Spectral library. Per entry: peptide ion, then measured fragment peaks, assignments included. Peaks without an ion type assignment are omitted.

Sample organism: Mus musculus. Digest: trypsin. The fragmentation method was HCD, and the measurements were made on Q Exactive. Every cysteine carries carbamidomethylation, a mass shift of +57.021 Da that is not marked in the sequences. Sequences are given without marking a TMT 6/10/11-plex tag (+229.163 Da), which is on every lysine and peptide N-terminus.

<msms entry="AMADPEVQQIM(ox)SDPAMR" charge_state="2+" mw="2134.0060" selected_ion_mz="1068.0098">
<mass>112.087 141.102 158.093 169.097 175.119 227.103 230.170 273.213 289.133 300.138 301.207 306.161 360.171 404.253 432.248 456.241 457.222 474.250 475.291 503.286 618.312 844.409 943.477 1199.590 1453.714</mass>
<y>2 4 4 9 22 3 32 11 4 1 25 1 1 4 17 1 8 100 4 13 74 8 2 2 10</y>
<label>"R-17 immonium" "internal PA-28" "y1-17" "internal PA" "y1" "internal PE" "tag ion" "a1" "y2-17" "internal PAM" "b1" "y2" "y3-17" "a2" "b2" "y4-18" "y4-17" "y4" "a3" "b3" "b4" "b6" "b7" "b9" "y13-64"</label>
</msms>
Posterior probability: 99%

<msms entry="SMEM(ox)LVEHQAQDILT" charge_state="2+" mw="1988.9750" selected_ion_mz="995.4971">
<mass>101.072 110.072 230.170 289.207 315.130 317.202 357.177 377.157 395.167 443.189 448.243 549.290 577.286 601.791 660.323 665.820 701.336 724.320 773.408 814.369 822.881 837.405 872.475 936.473 1001.518 1065.516 1138.578</mass>
<y>9 100 43 7 11 16 8 9 12 8 15 9 42 22 40 23 11 19 47 6 18 24 48 22 65 31 8</y>
<label>"Q immonium" "H immonium" "tag ion" "a1" "internal AQD" "b1" "internal QDI" "internal EHQ-18" "internal EHQ" "internal QAQD" "b2" "a3" "b3" "b8^2" "b4-64" "b9^2" "b10^2" "b4" "b5-64" "b12-17^2" "b12^2" "b5" "b6-64" "b6" "b7-64" "b7" "b8-64"</label>
</msms>
Posterior probability: 99%

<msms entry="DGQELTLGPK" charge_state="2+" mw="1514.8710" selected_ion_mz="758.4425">
<mass>158.092 186.087 230.170 345.197 374.224 376.276 402.219 473.329 502.282 512.339 530.282 530.350 631.325 643.434 659.319 744.410 744.482 749.435 749.938 772.404 845.456 855.441 857.565 873.451 968.523 986.613 1043.556 1171.688</mass>
<y>2 2 66 100 2 18 3 33 4 2 6 41 6 14 15 3 9 2 3 9 2 9 6 8 3 1 5 13</y>
<label>"internal GQ-28" "internal GQ" "tag ion" "b1" "a2" "y1" "b2" "y2" "a3" "y3-18" "b3" "y3" "a4" "y4" "b4" "a5" "y5" "precursor-18^2" "precursor-18^2 isotope" "b5" "a6" "b6-18" "y6" "b6" "b7-18" "y7" "b8" "y9"</label>
</msms>
Posterior probability: 99%